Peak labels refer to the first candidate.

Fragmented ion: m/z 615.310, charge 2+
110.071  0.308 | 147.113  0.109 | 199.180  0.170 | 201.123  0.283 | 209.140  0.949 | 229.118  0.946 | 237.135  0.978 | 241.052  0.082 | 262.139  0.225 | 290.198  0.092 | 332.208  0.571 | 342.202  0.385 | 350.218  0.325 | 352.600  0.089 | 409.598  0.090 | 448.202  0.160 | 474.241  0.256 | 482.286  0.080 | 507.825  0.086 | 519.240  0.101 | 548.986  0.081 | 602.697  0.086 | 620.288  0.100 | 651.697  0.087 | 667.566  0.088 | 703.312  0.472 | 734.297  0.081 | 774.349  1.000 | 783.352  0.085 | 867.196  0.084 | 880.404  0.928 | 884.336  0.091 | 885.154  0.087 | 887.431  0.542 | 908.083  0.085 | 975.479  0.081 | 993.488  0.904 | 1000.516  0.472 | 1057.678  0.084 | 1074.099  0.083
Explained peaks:
- y1, 147.113
- y2, 262.139
- y4, 448.202
- y5, 519.240
- y6, 620.288
- y7, 783.352
- y8, 880.404
- y9, 993.488
- b2, 237.135
- b3, 350.218
- y9-18, 975.479
- b3-18, 332.208
- a2, 209.140
- immonium H, 110.071
Match: HVLPYTAADDK
Certainty: confident
Close rivals: none found
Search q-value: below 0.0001; Organism: Chlamydomonas reinhardtii; Residues whose order the peaks leave open: H1-V2, A8-D9

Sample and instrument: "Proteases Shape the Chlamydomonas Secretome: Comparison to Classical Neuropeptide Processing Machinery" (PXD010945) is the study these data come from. The sample was sourced from Chlamydomonas reinhardtii. Sample details: material: soluble secretome of mating gametes; extract: SDS-PAGE gel slice, tryptic digest. The sample was digested using trypsin. Acquisition instrument: Orbitrap Fusion.